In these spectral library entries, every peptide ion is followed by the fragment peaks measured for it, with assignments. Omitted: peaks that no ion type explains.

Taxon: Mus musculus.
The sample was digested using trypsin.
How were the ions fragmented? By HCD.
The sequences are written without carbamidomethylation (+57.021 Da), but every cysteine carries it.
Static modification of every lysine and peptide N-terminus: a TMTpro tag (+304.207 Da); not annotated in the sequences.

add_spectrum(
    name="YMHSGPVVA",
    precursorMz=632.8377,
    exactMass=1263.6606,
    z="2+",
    Mz=np.array([880.431, 862.421, 823.410, 805.400, 795.415, 736.378, 708.383, 666.357, 623.833, 599.319, 588.314, 579.309, 571.324, 538.780, 529.775, 489.246, 480.241, 468.278, 440.719, 440.283, 431.714, 412.209, 403.203, 385.245, 353.219, 341.182, 305.214, 296.197, 254.150, 242.114, 225.098, 224.103, 197.129, 189.123, 169.134, 155.082]),
    y=np.array([27.3, 6.1, 21.2, 3.6, 5.7, 41.3, 15.4, 3.1, 7.0, 40.6, 35.9, 2.0, 3.6, 100.0, 11.7, 60.0, 2.8, 20.8, 44.3, 4.2, 38.0, 22.4, 8.6, 6.0, 4.3, 8.4, 2.0, 4.7, 9.8, 7.2, 1.9, 2.0, 12.9, 5.1, 32.1, 7.2]),
    annotation=["b_5", "b_5-H2O", "b_4", "b_4-H2O", "a_4", "b_3", "a_3", "y_7", "p-H2O++", "b_2", "b_8++", "b_8-H2O++", "a_2", "b_7++", "b_7-H2O++", "b_6++", "b_6-H2O++", "b_1", "b_5++", "a_1", "b_5-H2O++", "b_4++", "b_4-H2O++", "y_4", "internal-GPVV", "internal-SGPV", "tag ion", "internal-PVV", "internal-GPV", "internal-SGP", "internal-HS", "internal-SGP-H2O", "internal-PV", "y_2", "internal-PV-CO", "internal-GP"]
)
Assignment confidence: 99%

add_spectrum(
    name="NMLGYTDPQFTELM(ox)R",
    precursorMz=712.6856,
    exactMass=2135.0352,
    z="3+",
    Mz=np.array([1253.587, 1189.587, 1152.538, 1099.543, 1088.539, 1081.533, 1037.510, 1020.492, 984.516, 973.511, 940.455, 923.431, 883.468, 876.459, 855.474, 812.398, 748.400, 720.404, 665.330, 663.383, 635.388, 601.332, 564.282, 550.299, 522.304, 519.259, 510.746, 500.284, 487.260, 461.727, 435.240, 419.258, 391.263, 373.188, 371.241, 341.146, 322.155, 322.140, 304.130, 265.119, 258.157, 247.108, 226.119, 221.092, 217.082, 198.124, 193.098, 175.119, 136.076, 120.081]),
    y=np.array([4.1, 4.5, 6.7, 44.9, 7.7, 4.3, 39.8, 2.1, 8.3, 65.1, 9.2, 4.4, 21.2, 11.2, 9.5, 32.8, 31.7, 95.0, 18.9, 42.6, 7.0, 15.4, 6.4, 51.8, 9.2, 21.1, 4.3, 5.5, 5.0, 2.4, 5.8, 27.9, 2.2, 4.0, 5.8, 2.2, 3.1, 2.7, 6.2, 2.3, 2.2, 3.4, 32.1, 4.9, 2.4, 8.1, 17.1, 9.7, 100.0, 6.5]),
    annotation=["y_10", "y_10-CH4SO", "y_9", "b_7", "y_9-CH4SO", "b_7-H2O", "y_8", "y_8-NH3", "b_6", "y_8-CH4SO", "y_7", "y_7-NH3", "b_5", "y_7-CH4SO", "a_5", "y_6", "y_6-CH4SO", "b_4", "y_5", "b_3", "a_3", "y_5-CH4SO", "y_4", "b_2", "a_2", "y_8++", "y_8-NH3++", "y_4-CH4SO", "y_8-CH4SO++", "y_7-H2O++", "y_3", "b_1", "a_1", "internal-PQF", "y_3-CH4SO", "internal-DPQ", "y_2", "internal-GYT", "internal-GYT-H2O", "internal-YT", "y_2-CH4SO", "internal-YT-H2O", "internal-PQ", "internal-GY", "internal-TD", "internal-PQ-CO", "internal-GY-CO", "y_1", "imm. Y", "imm. F"]
)
Assignment confidence: 99%

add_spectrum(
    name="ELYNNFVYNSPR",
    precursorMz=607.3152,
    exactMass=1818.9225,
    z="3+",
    Mz=np.array([1167.603, 1110.533, 1093.508, 1085.561, 1068.536, 1057.565, 996.491, 979.464, 938.492, 921.466, 910.497, 882.448, 824.449, 796.456, 735.379, 718.352, 710.406, 692.395, 682.411, 636.310, 619.283, 618.300, 547.342, 529.332, 519.347, 473.248, 456.221, 434.258, 406.263, 359.204, 342.178, 305.215, 278.114, 272.172, 262.119, 255.146, 234.124, 229.093, 175.119, 158.093, 136.076, 120.081]),
    y=np.array([2.3, 2.8, 3.0, 6.1, 3.3, 1.7, 7.8, 2.6, 38.2, 8.6, 4.0, 16.9, 31.2, 2.3, 71.1, 2.7, 42.2, 2.4, 5.1, 100.0, 6.3, 1.8, 61.9, 5.0, 3.9, 19.8, 4.5, 26.6, 2.4, 8.0, 4.0, 1.8, 7.7, 8.6, 1.7, 13.0, 4.9, 7.4, 4.9, 1.9, 71.0, 74.0]),
    annotation=["b_7-NH3", "y_9", "y_9-NH3", "b_6", "b_6-NH3", "a_6", "y_8", "y_8-NH3", "b_5", "b_5-NH3", "a_5", "y_7", "b_4", "a_4", "y_6", "y_6-NH3", "b_3", "b_3-H2O", "a_3", "y_5", "y_5-NH3", "y_5-H2O", "b_2", "b_2-H2O", "a_2", "y_4", "y_4-NH3", "b_1", "a_1", "y_3", "y_3-NH3", "tag ion", "internal-YN", "y_2", "internal-NF", "y_2-NH3", "internal-NF-CO", "internal-NN", "y_1", "y_1-NH3", "imm. Y", "imm. F"]
)
Assignment confidence: 99%

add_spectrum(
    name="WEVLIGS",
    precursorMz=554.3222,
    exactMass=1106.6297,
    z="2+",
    Mz=np.array([945.574, 832.487, 814.480, 804.495, 719.403, 701.396, 691.410, 620.336, 592.342, 491.296, 463.300, 305.215, 276.156, 258.145, 227.176, 199.181, 171.113, 163.071, 145.061, 143.118]),
    y=np.array([5.7, 93.8, 1.9, 5.4, 100.0, 1.3, 5.9, 40.8, 1.7, 6.0, 1.4, 1.3, 3.6, 7.7, 2.0, 4.3, 5.6, 5.6, 16.1, 1.1]),
    annotation=["b_5", "b_4", "b_4-H2O", "a_4", "b_3", "b_3-H2O", "a_3", "b_2", "a_2", "b_1", "a_1", "tag ion", "y_3", "y_3-H2O", "internal-LI", "internal-LI-CO", "internal-IG", "y_2", "y_2-H2O", "internal-IG-CO"]
)
Assignment confidence: 98%